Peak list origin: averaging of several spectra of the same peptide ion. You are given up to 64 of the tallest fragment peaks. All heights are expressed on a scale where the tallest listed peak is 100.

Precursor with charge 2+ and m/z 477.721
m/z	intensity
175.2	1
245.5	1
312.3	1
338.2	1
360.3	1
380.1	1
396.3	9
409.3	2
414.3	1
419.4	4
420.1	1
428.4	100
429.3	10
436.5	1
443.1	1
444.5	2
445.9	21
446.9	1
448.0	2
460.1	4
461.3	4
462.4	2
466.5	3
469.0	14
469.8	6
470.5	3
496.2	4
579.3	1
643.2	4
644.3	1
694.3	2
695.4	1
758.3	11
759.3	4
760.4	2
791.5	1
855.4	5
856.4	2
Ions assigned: {"338.2": "y2", "419.4": "y7-H2O(2+)", "428.4": "y7(2+)", "469.0": "parent-H2O(2+)", "496.2": "y4", "643.2": "y5", "644.3": "y5 iso1", "758.3": "y6", "759.3": "y6 iso1", "855.4": "y7", "856.4": "y7 iso1"}
Proposed sequence: VPDM(+15.99)SAYR
Chance of being right: 0.99
PTMs: oxidation on M4 | Elemental formula: C40H63N11O14S | From protein: Leucine-responsive regulatory protein (lrp, P0ACJ0) | Protein positions: 121-128

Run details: Source species: Escherichia coli. Fragmentation mode: CID. MS2 resolution: low (0.5 m/z tolerance).